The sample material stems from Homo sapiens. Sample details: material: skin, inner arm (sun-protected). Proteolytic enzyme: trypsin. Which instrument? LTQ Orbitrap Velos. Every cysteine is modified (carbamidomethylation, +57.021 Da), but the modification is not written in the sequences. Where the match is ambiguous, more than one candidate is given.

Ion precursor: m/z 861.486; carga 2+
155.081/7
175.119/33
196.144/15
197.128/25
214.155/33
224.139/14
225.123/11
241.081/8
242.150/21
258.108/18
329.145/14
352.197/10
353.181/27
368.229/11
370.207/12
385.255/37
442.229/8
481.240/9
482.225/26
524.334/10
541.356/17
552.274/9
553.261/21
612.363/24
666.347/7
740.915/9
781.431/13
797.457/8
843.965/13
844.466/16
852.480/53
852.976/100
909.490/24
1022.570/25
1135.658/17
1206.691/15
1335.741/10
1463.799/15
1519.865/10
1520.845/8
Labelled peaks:
mz,ion
175.119,y1 +R
385.255,y3 +PI
541.356,y4 +R
612.363,y10^2
740.915,y12^2 +QE
797.457,y13^2 +L
242.150,b2 +QL
370.207,b3 +Q
368.229,y3-NH3
524.334,y4-NH3
781.431,y6-NH3
909.490,y7-NH3
1022.570,y8-NH3
1135.658,y9-NH3
1206.691,y10-NH3
1335.741,y11-NH3
1463.799,y12-NH3
224.139,b2-H2O
225.123,b2-NH3
352.197,b3-H2O
353.181,b3-NH3
481.240,b4-H2O
482.225,b4-NH3
552.274,b5-H2O
553.261,b5-NH3
666.347,b6-NH3
214.155,a2
852.480,prec-H2O^2
852.976,prec-NH3^2
258.108,internal-QE
329.145,internal-QEA
442.229,internal-LQEA
Assignment: QLQEALLQQERPIR
ID confidence: 99%
Other contenders: none close
Modifications: none; Elemental formula: C74H128N24O23; Intensity explained: 87%; Bond coverage: 7 of 13; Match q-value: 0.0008; Species: Homo sapiens